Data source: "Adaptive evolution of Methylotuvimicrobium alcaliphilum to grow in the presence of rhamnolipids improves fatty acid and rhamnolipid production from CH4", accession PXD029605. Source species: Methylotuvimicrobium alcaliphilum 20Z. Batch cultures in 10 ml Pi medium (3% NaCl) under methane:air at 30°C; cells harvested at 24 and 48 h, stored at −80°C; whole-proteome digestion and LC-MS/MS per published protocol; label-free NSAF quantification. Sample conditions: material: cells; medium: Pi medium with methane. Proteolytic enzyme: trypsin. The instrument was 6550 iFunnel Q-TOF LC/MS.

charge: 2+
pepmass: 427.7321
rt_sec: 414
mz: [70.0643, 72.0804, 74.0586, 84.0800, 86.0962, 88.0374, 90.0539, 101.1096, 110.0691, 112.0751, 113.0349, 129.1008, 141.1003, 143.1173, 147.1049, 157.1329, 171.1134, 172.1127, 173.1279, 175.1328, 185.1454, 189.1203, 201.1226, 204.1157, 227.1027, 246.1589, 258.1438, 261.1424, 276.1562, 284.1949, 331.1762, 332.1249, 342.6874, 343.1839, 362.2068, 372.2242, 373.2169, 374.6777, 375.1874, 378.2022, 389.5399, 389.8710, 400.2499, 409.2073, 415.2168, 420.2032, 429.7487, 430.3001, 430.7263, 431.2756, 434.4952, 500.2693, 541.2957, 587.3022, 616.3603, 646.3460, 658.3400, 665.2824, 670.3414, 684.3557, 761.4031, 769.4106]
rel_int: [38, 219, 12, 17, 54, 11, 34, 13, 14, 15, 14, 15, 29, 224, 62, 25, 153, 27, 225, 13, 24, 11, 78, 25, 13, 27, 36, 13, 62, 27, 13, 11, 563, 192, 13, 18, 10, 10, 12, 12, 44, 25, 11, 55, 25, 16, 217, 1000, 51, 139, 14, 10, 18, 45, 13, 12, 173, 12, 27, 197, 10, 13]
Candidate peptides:
1. VAPPVDEK [good]
PTMs: none
Precursor error: -5.7 ppm
Source protein: DNA-directed RNA polymerase subunit alpha (rpoA, G4STJ4)
Organism: Methylotuvimicrobium alcaliphilum
Observed mass: 853.450 Da
Stretches of unproven order: P4-D6, E7-K8
Peak annotations: immonium P at 70.0643 | immonium V at 72.0804 | immonium K-NH3 at 84.0800 | a2 at 143.1173 | b2 at 171.1134 | y2-H2O at 258.1438 | y2 at 276.1562 | y6++ at 342.6874 | y7++ at 378.2022 | int(PPVD) at 409.2073 | y5 at 587.3022 | y6 at 684.3557